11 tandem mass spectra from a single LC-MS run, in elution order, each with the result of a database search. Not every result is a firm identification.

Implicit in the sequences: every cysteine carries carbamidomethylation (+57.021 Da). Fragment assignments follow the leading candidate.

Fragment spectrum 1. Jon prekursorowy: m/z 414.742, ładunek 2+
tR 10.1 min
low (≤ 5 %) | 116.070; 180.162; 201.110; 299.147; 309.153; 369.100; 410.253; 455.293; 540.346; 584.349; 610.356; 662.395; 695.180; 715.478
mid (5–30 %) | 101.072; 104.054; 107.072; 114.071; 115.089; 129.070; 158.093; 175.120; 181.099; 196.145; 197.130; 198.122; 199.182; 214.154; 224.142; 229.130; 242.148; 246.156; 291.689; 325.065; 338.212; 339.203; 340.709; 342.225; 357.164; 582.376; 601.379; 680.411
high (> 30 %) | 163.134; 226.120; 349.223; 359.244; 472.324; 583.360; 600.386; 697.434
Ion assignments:
mz,ion
175.120,y1 +R
246.156,y2 +A
359.244,y3 +I
472.324,y4 +L
600.386,y5 +Q
697.434,y6 +P
349.223,y6(2+)
357.164,b3 +MPQ
158.093,y1-17
229.130,y2-17
455.293,y4-17
583.360,y5-17
680.411,y6-17
340.709,y6-17(2+)
226.120,int PQ
339.203,int PQL
101.072,imm. Q
104.054,imm. M
Best candidate: MPQLIAR
Est. probability: 99%
Calculated monoisotopic mass: 827.4687 Da; Matched intensity: 71%; Stretches of unproven order: none

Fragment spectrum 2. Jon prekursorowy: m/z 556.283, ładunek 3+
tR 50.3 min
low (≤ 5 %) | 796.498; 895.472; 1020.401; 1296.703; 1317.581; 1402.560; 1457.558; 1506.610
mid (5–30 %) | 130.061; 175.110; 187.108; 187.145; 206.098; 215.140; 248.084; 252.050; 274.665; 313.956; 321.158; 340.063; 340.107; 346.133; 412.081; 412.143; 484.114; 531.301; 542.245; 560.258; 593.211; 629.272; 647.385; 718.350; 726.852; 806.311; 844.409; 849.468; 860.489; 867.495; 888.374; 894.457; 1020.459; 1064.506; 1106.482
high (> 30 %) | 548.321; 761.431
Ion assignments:
mz,ion
548.321,y4
274.665,y4(2+)
647.385,y5 +V
761.431,y6 +N
860.489,y7 +V
726.852,y12(2+)
215.140,b2 +TL
1020.459,b9
321.158,y2-17
531.301,y4-17
718.350,y12-17(2+)
187.145,a2
187.108,int SV
593.211,int PTM[Oxidation]CS
Best candidate: TLPTM[Oxidation]CSVNVPLYR
Est. probability: 90%
Calculated monoisotopic mass: 1665.8218 Da; Matched intensity: 54%; Stretches of unproven order: T1-L2, P3-S7, P11-R14

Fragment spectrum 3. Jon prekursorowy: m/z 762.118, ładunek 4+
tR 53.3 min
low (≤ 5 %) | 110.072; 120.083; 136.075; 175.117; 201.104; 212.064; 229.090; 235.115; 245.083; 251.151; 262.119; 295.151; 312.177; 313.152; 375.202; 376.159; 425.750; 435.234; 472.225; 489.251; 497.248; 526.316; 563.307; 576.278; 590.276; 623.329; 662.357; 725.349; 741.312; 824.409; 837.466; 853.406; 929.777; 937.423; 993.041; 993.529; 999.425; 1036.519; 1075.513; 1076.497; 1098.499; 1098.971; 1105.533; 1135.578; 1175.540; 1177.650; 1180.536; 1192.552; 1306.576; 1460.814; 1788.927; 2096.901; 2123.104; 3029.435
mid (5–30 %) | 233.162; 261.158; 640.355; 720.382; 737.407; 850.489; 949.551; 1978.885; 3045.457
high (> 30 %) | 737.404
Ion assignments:
mz,ion
175.117,y1 +R
312.177,y2 +H
526.316,y4 +TL
640.355,y5 +N
737.404,y6 +P
850.489,y7 +L
425.750,y7(2+)
949.551,y8 +V
1177.650,y10 +EV
1460.814,y13 +PAD
837.466,y15(2+) +GR
1788.927,y16 +D
993.041,y18(2+) +PV
662.357,y18(3+)
261.158,b2 +IF
375.202,b3 +N
489.251,b4 +N
576.278,b5 +S
999.425,b19(2+)
2096.901,b20 +V
1098.499,b21(2+) +V
295.151,y2-17
623.329,y5-17
720.382,y6-17
472.225,b4-17
233.162,a2
3045.457,p
251.151,int LH
262.119,int FN
313.152,int PNT
376.159,int FNN
110.072,imm. H
120.083,imm. F
Best candidate: IFNNSSGSSS[Phospho]PVDGRPADEVVLPNTLHR
Est. probability: 50%
Not ruled out: IFNNSS[Phospho]GSSSPVDGRPADEVVLPNTLHR, 20%; IFNNSSGS[Phospho]SSPVDGRPADEVVLPNTLHR, 15%; IFNNSSGSS[Phospho]SPVDGRPADEVVLPNTLHR, 10%

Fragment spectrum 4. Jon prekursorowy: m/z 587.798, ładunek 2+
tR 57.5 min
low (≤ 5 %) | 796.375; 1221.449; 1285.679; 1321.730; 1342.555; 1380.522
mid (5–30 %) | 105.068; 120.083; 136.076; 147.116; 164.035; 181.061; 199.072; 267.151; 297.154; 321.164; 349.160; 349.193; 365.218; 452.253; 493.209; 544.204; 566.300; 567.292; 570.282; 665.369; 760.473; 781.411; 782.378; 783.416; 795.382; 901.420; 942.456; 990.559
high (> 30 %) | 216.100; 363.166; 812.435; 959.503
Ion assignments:
mz,ion
147.116,y1 +K
365.218,y3 +FA
452.253,y4 +S
566.300,y5 +N
665.369,y6 +V
812.435,y7 +F
959.503,y8 +F
216.100,b2 +SQ
363.166,b3 +F
942.456,y8-17
199.072,b2-17
493.209,b4-17
120.083,imm. F
Best candidate: SQFFVNSFAK
Est. probability: 99%
Calculated monoisotopic mass: 1173.5819 Da; Matched intensity: 67%; Stretches of unproven order: S1-Q2, F8-A9

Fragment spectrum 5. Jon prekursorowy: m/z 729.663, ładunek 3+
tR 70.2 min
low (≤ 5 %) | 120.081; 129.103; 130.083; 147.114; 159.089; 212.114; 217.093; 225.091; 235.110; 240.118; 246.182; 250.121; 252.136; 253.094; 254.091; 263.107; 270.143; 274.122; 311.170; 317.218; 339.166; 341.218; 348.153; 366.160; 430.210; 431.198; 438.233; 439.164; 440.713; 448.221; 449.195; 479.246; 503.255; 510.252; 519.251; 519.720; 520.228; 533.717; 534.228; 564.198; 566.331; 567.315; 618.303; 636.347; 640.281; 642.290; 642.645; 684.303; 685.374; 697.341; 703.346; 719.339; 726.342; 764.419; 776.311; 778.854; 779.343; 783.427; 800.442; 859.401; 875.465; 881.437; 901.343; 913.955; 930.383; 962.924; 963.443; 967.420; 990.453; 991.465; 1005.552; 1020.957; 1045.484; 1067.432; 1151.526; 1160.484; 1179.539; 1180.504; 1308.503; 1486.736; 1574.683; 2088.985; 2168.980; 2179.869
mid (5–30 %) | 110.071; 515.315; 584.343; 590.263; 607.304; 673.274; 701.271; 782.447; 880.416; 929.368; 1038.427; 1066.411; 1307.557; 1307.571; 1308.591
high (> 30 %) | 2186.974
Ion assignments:
mz,ion
147.114,y1 +K
246.182,y2 +V
317.218,y3 +A
515.315,y5 +PT
880.416,y8 +PTS[Phospho]
440.713,y8(2+)
1486.736,y13
962.924,y16(2+) +WDH
263.107,b2 +FD
564.198,b4 +WD
701.271,b5 +H
929.368,b7 +PM
1066.411,b8 +H
533.717,b8(2+)
590.263,b9(2+) +L
1307.557,b10 +Q
1020.957,b17(2+)
129.103,y1-18
584.343,y6-98
685.374,y7-98
782.447,y8-98
990.453,y9-18
991.465,y9-17
913.955,y16-98(2+)
1574.683,b13-98
235.110,a2
673.274,a5
1038.427,a8
2186.974,p
366.160,int HPM
479.246,int PMHL
510.252,int MHLQ
607.304,int PMHLQ
110.071,imm. H
120.081,imm. F
159.089,imm. W
Best candidate: FDWDHPMHLQPTS[Phospho]PTAVK
Est. probability: 95%
Calculated monoisotopic mass: 2185.9656 Da; Matched intensity: 65%; Stretches of unproven order: F1-D2, W3-D4, P6-M7, P11-S13, P14-T15

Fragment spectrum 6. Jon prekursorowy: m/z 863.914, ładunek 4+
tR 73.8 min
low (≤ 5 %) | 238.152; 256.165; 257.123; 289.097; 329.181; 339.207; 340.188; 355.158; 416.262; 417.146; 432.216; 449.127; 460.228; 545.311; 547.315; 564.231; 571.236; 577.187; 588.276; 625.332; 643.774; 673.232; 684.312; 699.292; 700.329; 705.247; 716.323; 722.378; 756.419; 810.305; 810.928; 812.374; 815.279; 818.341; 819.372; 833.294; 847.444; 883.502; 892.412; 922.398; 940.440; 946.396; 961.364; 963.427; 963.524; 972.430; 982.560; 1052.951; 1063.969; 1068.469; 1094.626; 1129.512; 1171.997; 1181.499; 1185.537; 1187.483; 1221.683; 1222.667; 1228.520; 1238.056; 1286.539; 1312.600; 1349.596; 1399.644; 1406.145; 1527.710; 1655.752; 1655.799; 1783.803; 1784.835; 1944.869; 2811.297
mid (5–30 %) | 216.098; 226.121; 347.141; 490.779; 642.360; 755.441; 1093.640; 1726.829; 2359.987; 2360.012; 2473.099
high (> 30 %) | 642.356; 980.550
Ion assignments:
mz,ion
416.262,y3 +QIR
545.311,y4 +E
642.356,y5 +P
755.441,y6 +I
883.502,y7 +Q
980.550,y8 +P
490.779,y8(2+)
1093.640,y9 +L
547.315,y9(2+)
1221.683,y10 +Q
216.098,b2 +SQ
347.141,b3 +M
460.228,b4 +L
588.276,b5 +Q
1187.483,b10
1286.539,b11 +V
643.774,b11(2+)
1399.644,b12 +L
700.329,b12(2+)
1527.710,b13 +Q
1655.752,b14 +Q
1783.803,b15 +Q
892.412,b15(2+)
972.430,b16(2+) +C
2360.012,b19 +CQQ
2473.099,b20 +L
1349.596,b22(2+) +PQ
2811.297,b23 +I
1406.145,b23(2+)
625.332,y5-17
963.524,y8-17
819.372,b14-18(2+)
963.427,b16-18(2+)
1171.997,b19-17(2+)
1228.520,b20-17(2+)
226.121,int PQ
257.123,int QQ
289.097,int QC
340.188,int IPE
449.127,int QCC
577.187,int QQCC
Best candidate: SQMLQQSSCHVLQQQCCQQLPQIPEQIR
Est. probability: 50%
Not ruled out: SQMLQQSSCHVLQQQCCQQLPQIPEQLR, 50%

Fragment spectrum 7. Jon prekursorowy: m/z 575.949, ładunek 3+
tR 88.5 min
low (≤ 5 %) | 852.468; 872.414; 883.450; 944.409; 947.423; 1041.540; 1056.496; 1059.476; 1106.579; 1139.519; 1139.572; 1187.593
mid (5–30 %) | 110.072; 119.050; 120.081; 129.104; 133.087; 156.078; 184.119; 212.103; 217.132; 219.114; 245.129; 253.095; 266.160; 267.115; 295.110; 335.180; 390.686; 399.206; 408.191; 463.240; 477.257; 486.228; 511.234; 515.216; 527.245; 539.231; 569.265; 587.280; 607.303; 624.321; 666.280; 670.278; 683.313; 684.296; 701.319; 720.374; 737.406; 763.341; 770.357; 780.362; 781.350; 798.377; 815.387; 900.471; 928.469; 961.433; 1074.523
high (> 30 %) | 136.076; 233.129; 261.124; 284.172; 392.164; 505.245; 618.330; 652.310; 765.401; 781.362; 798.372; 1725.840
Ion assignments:
mz,ion
284.172,y2 +HK
399.206,y3 +D
486.228,y4 +S
587.280,y5 +T
701.319,y6 +N
798.372,y7 +P
961.433,y8 +Y
1074.523,y9 +L
1187.593,y10 +L
245.129,b2 +FP
408.191,b3 +Y
539.231,b4 +M
652.310,b5 +L
765.401,b6 +L
928.469,b7 +Y
1139.572,b9 +PN
129.104,y1-18
266.160,y2-18
569.265,y5-18
683.313,y6-18
684.296,y6-17
780.362,y7-18
781.350,y7-17
390.686,y7-18(2+)
944.409,y8-17
1056.496,y9-18
781.362,b13-18(2+)
217.132,a2
511.234,a4
624.321,a5
737.406,a6
900.471,a7
1725.840,p
212.103,int PN
233.129,int PY-28
253.095,int DH
261.124,int PY
267.115,int YM-28
295.110,int YM
392.164,int PYM
505.245,int PYML
618.330,int PYMLL
110.072,imm. H
120.081,imm. F
136.076,imm. Y
Best candidate: FPYMLLYPNTSDHK
Est. probability: 99%
Calculated monoisotopic mass: 1724.8232 Da; Matched intensity: 82%; Stretches of unproven order: F1-P2, H13-K14

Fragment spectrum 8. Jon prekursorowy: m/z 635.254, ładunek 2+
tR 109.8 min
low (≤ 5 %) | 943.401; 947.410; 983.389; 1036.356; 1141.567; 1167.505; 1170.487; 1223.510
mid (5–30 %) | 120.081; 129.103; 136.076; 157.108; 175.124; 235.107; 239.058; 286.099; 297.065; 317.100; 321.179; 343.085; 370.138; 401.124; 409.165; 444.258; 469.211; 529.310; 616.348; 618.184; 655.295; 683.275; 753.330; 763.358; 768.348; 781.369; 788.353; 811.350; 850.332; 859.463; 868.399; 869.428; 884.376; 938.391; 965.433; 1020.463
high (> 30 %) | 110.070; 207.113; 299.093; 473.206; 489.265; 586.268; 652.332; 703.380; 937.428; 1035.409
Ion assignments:
mz,ion
321.179,y3 +SSK
489.265,y5 +PA
652.332,y6 +Y
781.369,y7 +E
868.399,y8 +S
1035.409,y9 +S[Phospho]
235.107,b2 +SF
618.184,b5 +S[Phospho]SE
1036.356,b9
129.103,y1-18
763.358,y7-18
937.428,y9-98
469.211,y9-98(2+)
683.275,b6-98
938.391,b9-98
207.113,a2
586.268,p-98(2+)
120.081,imm. F
136.076,imm. Y
Best candidate: SFS[Phospho]SEYPASSK
Est. probability: 95%
Calculated monoisotopic mass: 1268.4962 Da; Matched intensity: 50%; Stretches of unproven order: S1-F2, P7-A8, S10-K11

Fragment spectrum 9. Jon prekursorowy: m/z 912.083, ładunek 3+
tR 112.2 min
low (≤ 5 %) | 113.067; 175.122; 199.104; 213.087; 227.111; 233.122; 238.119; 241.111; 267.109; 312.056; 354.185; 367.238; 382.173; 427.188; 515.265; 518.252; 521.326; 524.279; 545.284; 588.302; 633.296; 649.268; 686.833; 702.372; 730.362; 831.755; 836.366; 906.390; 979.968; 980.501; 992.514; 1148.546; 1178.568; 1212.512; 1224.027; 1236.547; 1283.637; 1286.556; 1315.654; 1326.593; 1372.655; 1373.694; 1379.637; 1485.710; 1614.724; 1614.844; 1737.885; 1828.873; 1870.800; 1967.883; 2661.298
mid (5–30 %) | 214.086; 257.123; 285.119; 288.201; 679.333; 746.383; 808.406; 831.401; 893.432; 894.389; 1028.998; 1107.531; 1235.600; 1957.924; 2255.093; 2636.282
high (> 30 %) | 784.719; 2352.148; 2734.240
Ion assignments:
mz,ion
175.122,y1 +R
288.201,y2 +L
518.252,y4 +DD
633.296,y5 +D
746.383,y6 +L
893.432,y7 +F
992.514,y8 +V
1107.531,y9 +D
1178.568,y10 +A
1235.600,y11 +G
1372.655,y12 +H
686.833,y12(2+)
1485.710,y13 +L
1828.873,y18
1957.924,y19 +E
1028.998,y20(2+) +V
2255.093,y22 +PT
2352.148,y23 +P
312.056,b3 +S[Phospho]GS
1224.027,b25(2+)
214.086,b3-98
285.119,b4-98
382.173,b5-98
679.333,b8-98
906.390,p-17(3+)
2734.240,p
Best candidate: S[Phospho]GSAPPTVEGSAGALHGADVFLDDDLR
Est. probability: 65%
Not ruled out: SGS[Phospho]APPTVEGSAGALHGADVFLDDDLR, 35%

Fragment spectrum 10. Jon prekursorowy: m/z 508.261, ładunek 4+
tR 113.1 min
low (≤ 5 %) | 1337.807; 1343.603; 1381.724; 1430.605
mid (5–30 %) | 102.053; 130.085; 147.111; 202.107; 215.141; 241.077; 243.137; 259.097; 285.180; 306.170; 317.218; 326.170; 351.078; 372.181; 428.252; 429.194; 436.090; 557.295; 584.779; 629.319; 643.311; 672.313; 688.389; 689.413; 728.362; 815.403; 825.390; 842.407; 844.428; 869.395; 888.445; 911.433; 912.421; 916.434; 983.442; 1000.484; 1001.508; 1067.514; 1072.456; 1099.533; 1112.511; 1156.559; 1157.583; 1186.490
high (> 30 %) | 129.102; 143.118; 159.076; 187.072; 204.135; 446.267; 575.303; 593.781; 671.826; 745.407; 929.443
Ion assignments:
mz,ion
147.111,y1 +K
204.135,y2 +G
317.218,y3 +I
446.267,y4 +E
575.303,y5 +E
688.389,y6 +L
745.407,y7 +G
187.072,b2 +DA
593.781,b12(2+)
643.311,b13(2+) +V
671.826,b14(2+) +G
728.362,b15(2+) +L
129.102,y1-18
130.085,y1-17
428.252,y4-18
557.295,y5-18
306.170,b6-18(2+)
1112.511,b11-17
584.779,b12-18(2+)
159.076,a2
215.141,int LE-28
243.137,int LE
Best candidate: DAASKREEGQGGVGLEEIGK
Est. probability: 90%
Calculated monoisotopic mass: 2029.0076 Da; Matched intensity: 59%; Stretches of unproven order: D1-A2, A3-G12

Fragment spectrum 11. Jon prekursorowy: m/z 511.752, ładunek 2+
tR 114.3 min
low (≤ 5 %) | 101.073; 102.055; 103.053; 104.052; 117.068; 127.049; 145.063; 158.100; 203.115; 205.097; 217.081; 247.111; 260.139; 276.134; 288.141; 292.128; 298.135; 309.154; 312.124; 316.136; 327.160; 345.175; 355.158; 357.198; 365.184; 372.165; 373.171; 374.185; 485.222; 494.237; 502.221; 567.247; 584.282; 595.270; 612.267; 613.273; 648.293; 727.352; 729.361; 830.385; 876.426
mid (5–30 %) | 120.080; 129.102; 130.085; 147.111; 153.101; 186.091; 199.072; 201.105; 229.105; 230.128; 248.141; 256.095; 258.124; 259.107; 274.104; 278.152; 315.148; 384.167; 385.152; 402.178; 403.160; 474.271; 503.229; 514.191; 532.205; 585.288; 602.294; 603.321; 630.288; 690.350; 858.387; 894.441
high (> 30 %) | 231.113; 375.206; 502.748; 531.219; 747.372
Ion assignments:
mz,ion
147.111,y1 +K
278.152,y2 +M
375.206,y3 +P
474.271,y4 +V
603.321,y5 +E
690.350,y6 +S
747.372,y7 +G
374.185,y7(2+)
894.441,y8 +F
276.134,b2 +QF
648.293,b6
129.102,y1-18
130.085,y1-17
357.198,y3-18
729.361,y7-18
365.184,y7-18(2+)
876.426,y8-18
258.124,b2-18
259.107,b2-17
315.148,b3-18
402.178,b4-18
403.160,b4-17
531.219,b5-18
532.205,b5-17
630.288,b6-18
727.352,b7-18
858.387,b8-18
101.073,a1
248.141,a2
502.748,p-18(2+)
503.229,p-17(2+)
199.072,int SE-18
205.097,int FG
217.081,int SE
256.095,int GSE-18
274.104,int GSE
292.128,int FGS
373.171,int GSEV
102.055,imm. E
104.052,imm. M
120.080,imm. F
Best candidate: QFGSEVPMK
Est. probability: 99%
Calculated monoisotopic mass: 1021.4903 Da; Matched intensity: 70%; Stretches of unproven order: none

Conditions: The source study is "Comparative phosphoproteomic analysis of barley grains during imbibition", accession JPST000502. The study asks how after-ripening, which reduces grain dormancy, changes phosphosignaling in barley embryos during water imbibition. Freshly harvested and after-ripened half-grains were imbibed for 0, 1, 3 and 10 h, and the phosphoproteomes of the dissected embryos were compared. Recorded for this sample: organism: Hordeum vulgare; strain: Golden Promise; material: embryo; extract: phosphopeptide enrichment (HAMMOC, titania). Digested with trypsin. The instrument used was TripleTOF 5600.